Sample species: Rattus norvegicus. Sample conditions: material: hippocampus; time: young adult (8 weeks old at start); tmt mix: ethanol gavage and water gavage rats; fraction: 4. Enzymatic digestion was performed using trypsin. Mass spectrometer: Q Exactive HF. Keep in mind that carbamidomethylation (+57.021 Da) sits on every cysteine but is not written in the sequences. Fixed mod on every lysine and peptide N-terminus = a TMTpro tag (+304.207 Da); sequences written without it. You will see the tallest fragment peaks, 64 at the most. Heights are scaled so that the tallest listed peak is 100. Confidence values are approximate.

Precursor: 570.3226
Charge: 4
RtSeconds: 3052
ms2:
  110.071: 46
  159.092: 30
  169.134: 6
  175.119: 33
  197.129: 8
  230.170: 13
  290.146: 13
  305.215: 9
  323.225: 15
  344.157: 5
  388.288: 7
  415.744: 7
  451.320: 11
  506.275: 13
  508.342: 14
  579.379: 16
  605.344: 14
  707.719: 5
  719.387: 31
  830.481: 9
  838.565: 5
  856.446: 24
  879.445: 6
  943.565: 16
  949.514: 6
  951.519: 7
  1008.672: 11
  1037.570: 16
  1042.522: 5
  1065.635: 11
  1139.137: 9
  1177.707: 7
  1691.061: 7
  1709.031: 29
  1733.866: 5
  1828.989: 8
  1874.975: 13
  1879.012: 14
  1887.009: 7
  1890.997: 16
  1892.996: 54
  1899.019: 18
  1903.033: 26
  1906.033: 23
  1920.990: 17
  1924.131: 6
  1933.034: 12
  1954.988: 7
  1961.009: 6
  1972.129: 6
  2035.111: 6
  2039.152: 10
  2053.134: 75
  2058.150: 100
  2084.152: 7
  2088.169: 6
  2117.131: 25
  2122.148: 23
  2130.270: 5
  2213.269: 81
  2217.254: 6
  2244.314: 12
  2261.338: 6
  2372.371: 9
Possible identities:
1) KEM[Oxidation]IDKWEDR (strong)
Calculated monoisotopic mass: 2277.2609 Da
Error: +0.2 ppm
Bond coverage: 3 of 9
From protein: Spectrin beta chain (Sptbn1, A6JQC5)
Location: 2000-2009
Organism: Rattus norvegicus
Observed mass: 2277.261 Da
Residues whose order the peaks leave open: K1-D5, K6-E8
Peak annotations: 159.092 is immonium W | 175.119 is y1 | 290.146 is y2 | 305.215 is cleaved tag | 838.565 is a2 | 1037.570 is y5 | 1177.707 is b5-CH4SO | 1972.129 is b8-NH3